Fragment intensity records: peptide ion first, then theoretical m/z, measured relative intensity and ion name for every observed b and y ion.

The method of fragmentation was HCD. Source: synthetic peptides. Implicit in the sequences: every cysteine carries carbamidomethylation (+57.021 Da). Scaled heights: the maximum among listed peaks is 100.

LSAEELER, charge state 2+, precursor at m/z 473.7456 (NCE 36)
175.12 38 y1
201.12 18 b2
272.16 1 b3
304.16 9 y2
338.17 1 y5(2+)
373.69 1 y6(2+)
417.25 26 y3
530.25 2 b5
546.29 41 y4
675.33 37 y5
746.37 81 y6
833.40 100 y7

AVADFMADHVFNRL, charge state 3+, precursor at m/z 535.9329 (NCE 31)
132.10 8 y1
171.11 30 b2
242.15 3 b3
393.22 5 y6(2+)
402.25 4 y3
450.74 3 y7(2+)
486.26 11 y8(2+)
549.31 13 y4
551.78 13 y9(2+)
625.31 29 y10(2+)
648.38 9 y5
682.82 26 y11(2+)
718.34 100 y12(2+)
767.88 4 y13(2+)
785.44 13 y6
900.47 10 y7
971.51 11 y8
1102.55 5 y9

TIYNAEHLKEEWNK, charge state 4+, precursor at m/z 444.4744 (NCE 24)
131.08 1 y2(2+)
147.11 4 y1
215.14 20 b2
261.16 3 y2
353.16 1 y5(2+)
361.86 1 y8(3+)
378.20 1 b3
404.87 1 y9(3+)
417.21 2 y6(2+)
428.55 1 y10(3+)
447.24 3 y3
466.57 4 y11(3+)
473.75 3 y7(2+)
492.25 1 b4
520.92 100 y12(3+)
542.28 11 y8(2+)
558.61 7 y13(3+)
563.28 1 b5
576.28 2 y4
606.80 8 y9(2+)
642.32 52 y10(2+)
692.33 1 b6
699.34 59 y11(2+)
705.32 15 y5
780.88 9 y12(2+)
833.42 2 y6
837.42 1 y13(2+)
946.50 2 y7
1083.56 1 y8
1212.60 1 y9

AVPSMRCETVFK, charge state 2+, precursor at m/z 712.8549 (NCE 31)
147.11 15 y1
171.11 8 b2
268.17 1 b3
294.18 28 y2
393.25 3 y3
494.30 3 y4
516.73 2 b9(2+)
535.76 1 y8(2+)
566.27 1 b10(2+)
579.28 1 y9(2+)
623.34 1 y5
627.80 100 y10(2+)
639.80 1 b11(2+)
642.34 1 b6
677.34 3 y11(2+)
783.37 1 y6
802.37 1 b7
931.41 3 b8
939.47 1 y7
1032.46 5 b9
1070.51 1 y8
1131.53 13 b10
1157.54 3 y9
1254.60 23 y10
1278.60 6 b11

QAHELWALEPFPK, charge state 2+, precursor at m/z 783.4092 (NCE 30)
147.11 9 y1
200.10 2 b2
244.17 100 y2
337.16 12 b3
391.23 6 y3
401.23 1 y7(2+)
466.20 11 b4
475.25 1 b8(2+)
488.29 62 y4
579.29 20 b5
617.33 10 y5
683.86 47 y11(2+)
719.38 7 y12(2+)
730.41 15 y6
765.37 18 b6
801.45 30 y7
836.40 12 b7
949.49 9 b8
987.53 41 y8
1078.53 17 b9
1100.61 33 y9
1229.66 22 y10
1322.65 5 b11
1366.72 10 y11

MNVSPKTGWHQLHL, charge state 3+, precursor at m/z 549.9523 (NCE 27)
132.10 9 y1
246.09 75 b2
269.16 21 y2
324.18 7 y5(2+)
345.16 16 b3
382.24 5 y3
417.22 1 y6(2+)
432.19 7 b4
496.26 4 y8(2+)
501.25 1 b9(2+)
510.30 8 y4
560.31 8 y9(2+)
608.83 68 y10(2+)
633.81 5 b11(2+)
647.36 11 y5
652.35 100 y11(2+)
657.34 4 b6
690.35 5 b12(2+)
701.88 70 y12(2+)
758.90 77 y13(2+)
815.41 2 b8
833.44 2 y6
890.46 7 y7
991.51 10 y8
1001.49 1 b9
1216.66 3 y10